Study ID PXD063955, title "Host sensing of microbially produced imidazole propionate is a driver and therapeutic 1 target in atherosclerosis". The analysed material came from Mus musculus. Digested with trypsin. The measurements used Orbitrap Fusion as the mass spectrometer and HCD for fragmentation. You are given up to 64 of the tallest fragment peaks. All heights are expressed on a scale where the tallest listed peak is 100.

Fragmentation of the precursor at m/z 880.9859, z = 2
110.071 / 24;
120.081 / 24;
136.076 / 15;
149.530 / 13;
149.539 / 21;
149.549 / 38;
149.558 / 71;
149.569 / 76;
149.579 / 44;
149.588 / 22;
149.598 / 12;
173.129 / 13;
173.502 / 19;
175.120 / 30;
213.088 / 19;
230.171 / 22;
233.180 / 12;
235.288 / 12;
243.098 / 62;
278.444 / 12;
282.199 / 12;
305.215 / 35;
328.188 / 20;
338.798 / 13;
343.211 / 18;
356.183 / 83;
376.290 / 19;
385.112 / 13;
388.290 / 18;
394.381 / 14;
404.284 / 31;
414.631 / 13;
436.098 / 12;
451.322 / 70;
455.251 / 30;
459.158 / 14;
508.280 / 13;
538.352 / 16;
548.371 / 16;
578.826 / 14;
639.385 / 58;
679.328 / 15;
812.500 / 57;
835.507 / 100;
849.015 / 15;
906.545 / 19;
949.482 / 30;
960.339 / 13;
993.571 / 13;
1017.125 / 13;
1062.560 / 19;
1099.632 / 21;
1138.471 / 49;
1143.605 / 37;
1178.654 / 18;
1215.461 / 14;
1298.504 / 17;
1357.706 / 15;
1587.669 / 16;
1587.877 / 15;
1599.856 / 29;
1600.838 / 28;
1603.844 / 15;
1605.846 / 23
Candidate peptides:
1. [Acetyl]-AELVQGQSAPVGMK[TMTpro] | 90%
Bonds covered: 9 of 13
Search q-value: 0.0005
From protein: Far upstream element (FUSE) binding protein 3 (Fubp3, Q3TIX6)
Observed mass: 1759.957 Da
Fragment assignments: 451.322: y1, 639.385: y3, 835.507: y5, 906.545: y6, 993.571: y7, 1178.654: y9, 243.098: b2, 356.183: b3, 455.251: b4, 328.188: a3, 305.215: tag ion